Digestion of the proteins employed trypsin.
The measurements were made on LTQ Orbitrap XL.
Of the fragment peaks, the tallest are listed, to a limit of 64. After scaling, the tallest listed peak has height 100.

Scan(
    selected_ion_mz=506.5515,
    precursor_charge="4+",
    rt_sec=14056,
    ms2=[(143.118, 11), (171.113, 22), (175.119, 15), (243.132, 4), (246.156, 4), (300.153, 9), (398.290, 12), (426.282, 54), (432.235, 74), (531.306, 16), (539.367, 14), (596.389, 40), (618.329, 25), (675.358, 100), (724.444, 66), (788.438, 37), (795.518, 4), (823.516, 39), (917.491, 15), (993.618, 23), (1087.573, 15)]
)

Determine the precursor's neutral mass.
2022.177 Da. Working: subtract the proton mass 1.00728 from the m/z, then multiply by 4.

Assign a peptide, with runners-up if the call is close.
RLGVIGAGVIGLELGSVWAR
Reliability: 99%

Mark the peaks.
y1 (175.119), y2 (246.156), y3 (432.235), y4 (531.306), y5 (618.329), y6 (675.358), y7 (788.438), y8 (917.491), b4 (426.282), b5 (539.367), b6 (596.389), b8 (724.444), b9 (823.516), b11 (993.618), a4 (398.290), a9 (795.518), int. LG-CO (143.118), int. LG (171.113), int. LE (243.132), int. GLE (300.153)